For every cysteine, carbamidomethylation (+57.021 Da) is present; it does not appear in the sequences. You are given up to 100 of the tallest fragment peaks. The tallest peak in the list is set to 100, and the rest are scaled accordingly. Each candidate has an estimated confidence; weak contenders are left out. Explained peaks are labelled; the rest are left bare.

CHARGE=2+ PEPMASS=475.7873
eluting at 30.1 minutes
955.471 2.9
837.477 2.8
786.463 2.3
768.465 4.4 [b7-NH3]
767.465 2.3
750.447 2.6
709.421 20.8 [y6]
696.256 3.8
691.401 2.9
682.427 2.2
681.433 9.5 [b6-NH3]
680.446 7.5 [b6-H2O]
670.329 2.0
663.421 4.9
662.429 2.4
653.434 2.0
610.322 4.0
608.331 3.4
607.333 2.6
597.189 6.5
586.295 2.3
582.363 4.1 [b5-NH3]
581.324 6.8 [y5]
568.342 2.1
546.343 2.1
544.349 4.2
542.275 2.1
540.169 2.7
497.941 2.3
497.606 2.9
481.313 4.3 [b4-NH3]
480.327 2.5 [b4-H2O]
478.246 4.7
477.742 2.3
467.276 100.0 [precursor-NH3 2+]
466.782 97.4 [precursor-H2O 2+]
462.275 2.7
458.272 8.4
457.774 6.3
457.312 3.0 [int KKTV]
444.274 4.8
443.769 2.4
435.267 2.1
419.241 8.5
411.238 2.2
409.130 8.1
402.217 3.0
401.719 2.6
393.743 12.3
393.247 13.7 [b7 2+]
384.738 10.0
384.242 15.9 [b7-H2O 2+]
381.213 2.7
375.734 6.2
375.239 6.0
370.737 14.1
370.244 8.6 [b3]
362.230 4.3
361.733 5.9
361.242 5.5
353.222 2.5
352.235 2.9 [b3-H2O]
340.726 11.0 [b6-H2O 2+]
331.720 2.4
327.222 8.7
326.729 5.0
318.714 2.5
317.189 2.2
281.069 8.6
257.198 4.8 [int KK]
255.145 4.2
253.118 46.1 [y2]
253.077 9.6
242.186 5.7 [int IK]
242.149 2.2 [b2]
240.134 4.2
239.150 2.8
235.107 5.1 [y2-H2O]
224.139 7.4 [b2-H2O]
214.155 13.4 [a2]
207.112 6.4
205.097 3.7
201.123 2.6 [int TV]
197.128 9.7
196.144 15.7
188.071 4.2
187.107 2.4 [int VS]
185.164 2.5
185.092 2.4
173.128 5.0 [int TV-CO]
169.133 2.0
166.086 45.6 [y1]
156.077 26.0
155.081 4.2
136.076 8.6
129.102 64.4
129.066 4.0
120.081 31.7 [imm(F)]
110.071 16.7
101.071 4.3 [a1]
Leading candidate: QIKKTVSF, 0.95
Mods: none
Calculated mass: 949.5597 Da
Mass error: +0.4 ppm
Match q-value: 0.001
Protein's organism: Homo sapiens
Residues whose order the peaks leave open: Q1-I2, K4-V6

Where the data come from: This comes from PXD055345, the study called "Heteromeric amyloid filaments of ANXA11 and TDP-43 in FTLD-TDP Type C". Biological source: Homo sapiens. Sample details: material: prefrontal cortex, sarkosyl-insoluble filament extract; clinical group: FTLD-TDP type C; extract: sarkosyl-insoluble, chymotrypsin digest; fraction: 4. Protein cleavage by chymotrypsin. Spectra were acquired by HCD fragmentation; the instrument was Q Exactive Plus.